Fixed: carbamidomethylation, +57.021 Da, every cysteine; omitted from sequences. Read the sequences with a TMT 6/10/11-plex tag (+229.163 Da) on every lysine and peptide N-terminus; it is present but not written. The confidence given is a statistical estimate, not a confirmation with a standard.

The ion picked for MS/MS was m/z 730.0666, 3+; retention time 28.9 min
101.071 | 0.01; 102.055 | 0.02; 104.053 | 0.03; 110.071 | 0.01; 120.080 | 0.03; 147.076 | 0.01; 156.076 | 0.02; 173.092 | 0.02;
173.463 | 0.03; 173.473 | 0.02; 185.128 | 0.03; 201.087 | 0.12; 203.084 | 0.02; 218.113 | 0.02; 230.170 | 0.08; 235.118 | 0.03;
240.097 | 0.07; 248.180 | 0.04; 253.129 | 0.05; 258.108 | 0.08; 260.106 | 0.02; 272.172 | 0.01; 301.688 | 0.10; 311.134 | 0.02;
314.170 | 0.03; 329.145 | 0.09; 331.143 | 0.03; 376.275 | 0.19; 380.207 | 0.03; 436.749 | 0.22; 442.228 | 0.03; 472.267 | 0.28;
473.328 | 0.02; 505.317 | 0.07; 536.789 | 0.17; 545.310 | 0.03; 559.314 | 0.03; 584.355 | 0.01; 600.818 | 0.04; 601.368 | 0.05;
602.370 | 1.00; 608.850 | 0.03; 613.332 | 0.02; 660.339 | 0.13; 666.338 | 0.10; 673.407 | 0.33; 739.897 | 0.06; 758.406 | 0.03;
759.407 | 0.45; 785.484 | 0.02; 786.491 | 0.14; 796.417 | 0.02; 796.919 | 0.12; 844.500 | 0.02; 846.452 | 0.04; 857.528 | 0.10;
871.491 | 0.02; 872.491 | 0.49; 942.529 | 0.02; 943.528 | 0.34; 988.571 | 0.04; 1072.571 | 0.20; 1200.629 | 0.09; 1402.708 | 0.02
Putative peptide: VTDDVLAEQMALAPEK (99%)
Modified residues: only the fixed ones; Chemical formula: C90[13C]8H164N20[15N]2O31S; Error: -3.8 ppm; Share of listed intensity explained: 74%; Bond coverage: 13 of 15; Protein's organism: Chaetomium thermophilum; Measured neutral mass: 2187.178 Da
Peak assignments:
602.370: y3
872.491: b6
759.407: b5
943.528: b7
673.407: y4
1072.571: b8
376.275: y1
786.491: y5
660.339: b4
201.087: AE internal
857.528: y6
301.688: y3 2+
1200.629: b9
329.145: AEQ internal
230.170: cleaved tag
258.108: EQ internal
240.097: EQ-H2O internal
505.317: y2
988.571: y7
314.170: LAE internal
185.128: LA internal
331.143: QMA internal
545.310: b3
442.228: LAEQ internal
104.053: immonium M
260.106: QM internal
311.134: AEQ-H2O internal
844.500: a6
102.055: immonium E
1402.708: b11
173.092: AE-CO internal
203.084: MA internal
101.071: immonium Q
584.355: y3-H2O

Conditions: The sample was sourced from Thermochaetoides thermophila. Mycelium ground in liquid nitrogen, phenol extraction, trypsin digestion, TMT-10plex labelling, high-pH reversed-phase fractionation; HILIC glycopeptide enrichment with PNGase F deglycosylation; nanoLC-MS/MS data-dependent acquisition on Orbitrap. Sample conditions: strain: CGMCC 3.17990; material: mycelium; medium: CCM medium; time: 3 days growth; temperature: 30, 50 and 55 °C mixed in one TMT set; fraction: 9. The digestion used trypsin. Run on Q Exactive Plus, fragmented with HCD.